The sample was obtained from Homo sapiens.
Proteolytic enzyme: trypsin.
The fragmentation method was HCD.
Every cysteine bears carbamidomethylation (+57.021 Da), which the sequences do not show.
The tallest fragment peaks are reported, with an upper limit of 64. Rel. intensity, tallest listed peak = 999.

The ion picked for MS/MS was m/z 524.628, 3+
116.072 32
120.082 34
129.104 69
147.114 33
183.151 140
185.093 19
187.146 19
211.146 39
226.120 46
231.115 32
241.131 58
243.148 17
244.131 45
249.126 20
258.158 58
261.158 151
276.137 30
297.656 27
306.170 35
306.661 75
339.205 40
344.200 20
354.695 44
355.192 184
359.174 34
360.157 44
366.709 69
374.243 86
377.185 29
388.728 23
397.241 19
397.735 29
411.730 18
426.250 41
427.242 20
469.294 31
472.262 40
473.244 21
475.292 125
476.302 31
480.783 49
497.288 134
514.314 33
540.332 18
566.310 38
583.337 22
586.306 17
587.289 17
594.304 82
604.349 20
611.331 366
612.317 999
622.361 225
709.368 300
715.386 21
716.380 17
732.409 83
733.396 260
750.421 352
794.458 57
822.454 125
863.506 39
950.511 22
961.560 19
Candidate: TRPAAN(deam)PIQFTLNK [99%]
Formula: C70H114N20O21; Monoisotopic mass: 1570.8467 Da; Intensity explained: 81%; Bonds covered: 11 of 13; Protein match: Ribonucleoside-diphosphate reductase large subunit (RRM1, P23921); Residues: 741-754; Observed mass: 1570.862 Da
Interpreted peaks: 120.082 [Imm-F] | 129.104 [y1-H2O] | 147.114 [y1] | 183.151 [int(PI-CO)] | 211.146 [int(PI)] | 231.115 [int(FT-H2O)] | 241.131 [b2-NH3] | 243.148 [y2-H2O] | 244.131 [y2-NH3] | 249.126 [int(FT)] | 258.158 [b2] | 261.158 [y2] | 276.137 [int(QF)] | 297.656 [b6-H2O^2+] | 306.661 [b6^2+] | 339.205 [int(PIQ)] | 355.192 [b7^2+] | 359.174 [int(QFT-H2O)] | 366.709 [y6-H2O^2+] | 374.243 [y3] | 377.185 [int(QFT)] | 411.730 [b8^2+] | 426.250 [b4] | 469.294 [a5] | 475.292 [y4] | 480.783 [y8^2+] | 497.288 [b5] | 594.304 [b6-H2O] | 604.349 [y5-H2O] | 612.317 [b6] | 622.361 [y5] | 709.368 [b7] | 732.409 [y6-H2O] | 733.396 [y6-NH3] | 750.421 [y6] | 794.458 [a8] | 822.454 [b8] | 863.506 [y7] | 950.511 [b9]